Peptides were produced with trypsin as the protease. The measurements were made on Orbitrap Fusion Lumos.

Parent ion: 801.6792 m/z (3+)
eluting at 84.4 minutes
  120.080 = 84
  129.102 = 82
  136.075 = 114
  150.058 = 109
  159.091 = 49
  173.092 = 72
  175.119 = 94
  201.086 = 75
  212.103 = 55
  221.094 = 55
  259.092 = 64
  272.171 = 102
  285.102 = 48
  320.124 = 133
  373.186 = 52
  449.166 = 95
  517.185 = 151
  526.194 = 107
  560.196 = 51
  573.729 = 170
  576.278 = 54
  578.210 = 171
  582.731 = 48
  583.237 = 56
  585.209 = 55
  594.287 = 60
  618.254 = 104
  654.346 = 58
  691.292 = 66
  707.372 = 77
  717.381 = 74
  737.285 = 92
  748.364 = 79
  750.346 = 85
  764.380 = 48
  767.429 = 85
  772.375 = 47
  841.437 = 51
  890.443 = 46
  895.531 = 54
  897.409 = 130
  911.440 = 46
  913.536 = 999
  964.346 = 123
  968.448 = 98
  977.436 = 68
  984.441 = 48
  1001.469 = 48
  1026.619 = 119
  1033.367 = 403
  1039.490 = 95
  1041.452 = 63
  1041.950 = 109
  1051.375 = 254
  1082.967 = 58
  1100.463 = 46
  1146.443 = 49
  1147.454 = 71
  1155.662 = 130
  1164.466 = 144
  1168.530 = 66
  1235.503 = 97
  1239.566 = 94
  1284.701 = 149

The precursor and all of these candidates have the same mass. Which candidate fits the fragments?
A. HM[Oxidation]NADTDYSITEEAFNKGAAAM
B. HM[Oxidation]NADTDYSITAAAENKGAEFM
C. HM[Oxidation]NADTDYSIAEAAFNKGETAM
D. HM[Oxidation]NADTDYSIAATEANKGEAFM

Choice C, HM[Oxidation]NADTDYSIAEAAFNKGETAM.

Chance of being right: 98%
Assignments: b9-H2O = 1033.367, b9 = 1051.375, b10-H2O(2+) = 573.729, b9-H2O(2+) = 517.185, b10 = 1164.466, y8 = 897.409, b8 = 964.346, imm. Y = 136.075, b19(2+) isotope = 1041.950, y1 = 150.058, b9(2+) = 526.194, b11(2+) = 618.254, y9 = 968.448, b11 = 1235.503, y10 = 1039.490, y12 = 1239.566, b7-CH4SO = 737.285, y7 = 750.346, imm. F = 120.080, internal AE = 201.086, internal TA = 173.092, y11 = 1168.530, b19(2+) = 1041.452, b20-H2O(2+) = 1082.967, b10(2+) isotope = 583.237, y2 = 221.094, b5 = 585.209, b10-H2O = 1146.443, b2 = 285.102, b10(2+) = 582.731, b10-CH4SO = 1100.463